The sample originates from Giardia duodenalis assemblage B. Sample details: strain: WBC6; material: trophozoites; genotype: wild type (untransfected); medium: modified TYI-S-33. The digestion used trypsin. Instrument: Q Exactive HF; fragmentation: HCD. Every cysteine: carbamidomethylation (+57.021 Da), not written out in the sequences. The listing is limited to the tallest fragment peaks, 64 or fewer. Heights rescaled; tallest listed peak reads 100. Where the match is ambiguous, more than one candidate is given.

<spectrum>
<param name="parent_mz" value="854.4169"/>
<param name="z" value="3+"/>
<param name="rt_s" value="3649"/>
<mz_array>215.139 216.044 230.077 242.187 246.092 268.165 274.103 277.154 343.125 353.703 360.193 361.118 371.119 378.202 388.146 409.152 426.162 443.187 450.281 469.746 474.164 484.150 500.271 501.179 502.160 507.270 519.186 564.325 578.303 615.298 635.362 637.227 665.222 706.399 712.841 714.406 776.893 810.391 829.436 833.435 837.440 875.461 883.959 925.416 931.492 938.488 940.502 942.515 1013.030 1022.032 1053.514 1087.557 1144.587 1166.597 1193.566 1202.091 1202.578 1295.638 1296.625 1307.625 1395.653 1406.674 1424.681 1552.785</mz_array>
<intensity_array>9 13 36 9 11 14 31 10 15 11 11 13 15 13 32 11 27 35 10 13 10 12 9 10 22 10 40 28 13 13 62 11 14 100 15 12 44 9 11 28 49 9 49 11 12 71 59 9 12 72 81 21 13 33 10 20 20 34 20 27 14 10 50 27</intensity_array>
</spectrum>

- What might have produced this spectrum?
  SADNMYLTIKEEIDTMAANFRK
Assignment confidence: 99%

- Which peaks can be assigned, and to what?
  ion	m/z
int LT	215.139
int DN	230.077
int IK	242.187
int NM	246.092
b3	274.103
int YL	277.154
y6(2+)	353.703
int YLT-H2O	360.193
int DNM	361.118
b4-NH3	371.119
int YLT	378.202
b4	388.146
int NMY	409.152
y3	450.281
y8(2+)	469.746
int IKEE	500.271
b5-H2O	501.179
b5-NH3	502.160
b5	519.186
y4	564.325
y5	635.362
b6-NH3	665.222
y6	706.399
y12(2+)	712.841
y13(2+)	776.893
y14(2+)	833.435
y7	837.440
y15(2+)	883.959
y16-H2O(2+)	931.492
y8	938.488
y16(2+)	940.502
y17-H2O(2+)	1013.030
y17(2+)	1022.032
y9	1053.514
y18(2+)	1087.557
y10	1166.597
y20-NH3(2+)	1193.566
y20(2+)	1202.091
y11	1295.638
b12	1395.653
y12-H2O	1406.674
y12	1424.681
y13	1552.785